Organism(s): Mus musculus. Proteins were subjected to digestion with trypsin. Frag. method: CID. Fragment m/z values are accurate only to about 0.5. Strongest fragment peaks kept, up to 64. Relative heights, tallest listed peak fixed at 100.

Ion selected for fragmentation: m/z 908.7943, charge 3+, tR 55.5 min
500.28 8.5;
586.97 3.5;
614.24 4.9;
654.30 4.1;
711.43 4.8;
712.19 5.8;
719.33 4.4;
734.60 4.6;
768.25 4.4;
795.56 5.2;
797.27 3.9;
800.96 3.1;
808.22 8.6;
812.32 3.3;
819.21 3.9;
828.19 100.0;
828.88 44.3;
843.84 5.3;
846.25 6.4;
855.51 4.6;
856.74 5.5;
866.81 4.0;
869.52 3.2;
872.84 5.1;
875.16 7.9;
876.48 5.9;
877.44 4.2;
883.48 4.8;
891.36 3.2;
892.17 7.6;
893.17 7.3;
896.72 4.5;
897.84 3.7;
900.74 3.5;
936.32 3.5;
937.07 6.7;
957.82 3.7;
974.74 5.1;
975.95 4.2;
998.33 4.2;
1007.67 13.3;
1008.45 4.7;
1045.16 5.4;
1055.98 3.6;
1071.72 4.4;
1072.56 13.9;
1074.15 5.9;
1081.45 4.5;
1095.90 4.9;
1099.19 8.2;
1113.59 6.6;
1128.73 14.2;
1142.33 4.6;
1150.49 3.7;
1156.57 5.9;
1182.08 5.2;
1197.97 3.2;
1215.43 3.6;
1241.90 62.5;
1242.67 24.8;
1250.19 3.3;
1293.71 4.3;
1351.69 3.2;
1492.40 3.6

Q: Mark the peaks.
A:
mz,ion
500.28,y4
892.17,y17++
1007.67,y20++ +GSS
1128.73,y22++ +LE
1241.90,y24++ +PE
828.19,y24+++
711.43,b6
719.33,b14++
1156.57,b23++

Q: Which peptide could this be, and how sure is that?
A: IEPELEGSSAVTSHDSSTNGLISFIK(+6) - 99%

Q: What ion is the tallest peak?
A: m/z 828.19 is assigned as y24+++, that is, the last 24 residues (PELEGSSAVTSHDSSTNGLISFIK), charge 3+.

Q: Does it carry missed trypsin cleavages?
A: None present.